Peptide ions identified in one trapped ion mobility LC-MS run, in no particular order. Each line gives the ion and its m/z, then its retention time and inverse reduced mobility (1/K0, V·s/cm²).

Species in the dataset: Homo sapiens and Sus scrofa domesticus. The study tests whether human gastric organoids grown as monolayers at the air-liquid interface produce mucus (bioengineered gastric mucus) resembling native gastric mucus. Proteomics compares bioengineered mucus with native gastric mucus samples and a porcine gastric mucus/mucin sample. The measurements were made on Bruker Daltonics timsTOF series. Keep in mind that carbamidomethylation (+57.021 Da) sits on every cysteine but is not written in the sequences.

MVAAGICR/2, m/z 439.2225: 15.5 min, 1/K0 0.752
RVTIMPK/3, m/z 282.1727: 13.6 min, 1/K0 0.645
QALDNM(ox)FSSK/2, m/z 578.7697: 17.2 min, 1/K0 0.851
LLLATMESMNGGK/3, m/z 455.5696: 38.6 min, 1/K0 0.753
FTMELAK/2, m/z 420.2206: 26.8 min, 1/K0 0.744
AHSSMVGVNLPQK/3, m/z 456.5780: 24.6 min, 1/K0 0.766
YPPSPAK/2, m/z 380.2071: 7.9 min, 1/K0 0.711
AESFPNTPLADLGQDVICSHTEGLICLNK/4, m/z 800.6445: 67.6 min, 1/K0 0.933
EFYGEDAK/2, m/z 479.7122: 12.7 min, 1/K0 0.780
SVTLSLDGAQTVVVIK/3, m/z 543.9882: 49.4 min, 1/K0 0.789
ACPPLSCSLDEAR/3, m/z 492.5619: 26.8 min, 1/K0 0.770
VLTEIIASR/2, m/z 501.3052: 28.9 min, 1/K0 0.799
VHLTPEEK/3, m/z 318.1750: 10.3 min, 1/K0 0.640
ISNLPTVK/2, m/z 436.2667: 20.6 min, 1/K0 0.745
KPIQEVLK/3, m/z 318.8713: 16.3 min, 1/K0 0.630
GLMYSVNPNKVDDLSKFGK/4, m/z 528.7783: 42.4 min, 1/K0 0.792
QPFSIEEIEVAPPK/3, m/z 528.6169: 46.6 min, 1/K0 0.787
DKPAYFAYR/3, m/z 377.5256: 22.3 min, 1/K0 0.716
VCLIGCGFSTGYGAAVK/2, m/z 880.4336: 42.9 min, 1/K0 1.047
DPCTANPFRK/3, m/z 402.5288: 17.9 min, 1/K0 0.671
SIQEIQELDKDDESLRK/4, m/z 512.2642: 32.2 min, 1/K0 0.733
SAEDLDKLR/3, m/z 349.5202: 17.4 min, 1/K0 0.704
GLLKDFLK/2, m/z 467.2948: 38.6 min, 1/K0 0.804
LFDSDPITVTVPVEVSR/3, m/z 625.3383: 51.6 min, 1/K0 0.897
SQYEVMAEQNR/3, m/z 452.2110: 18.1 min, 1/K0 0.718
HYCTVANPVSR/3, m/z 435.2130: 16.6 min, 1/K0 0.766
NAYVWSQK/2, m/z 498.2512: 19.3 min, 1/K0 0.779
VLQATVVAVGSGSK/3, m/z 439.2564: 26.2 min, 1/K0 0.733
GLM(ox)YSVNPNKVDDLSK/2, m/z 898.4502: 31.6 min, 1/K0 1.105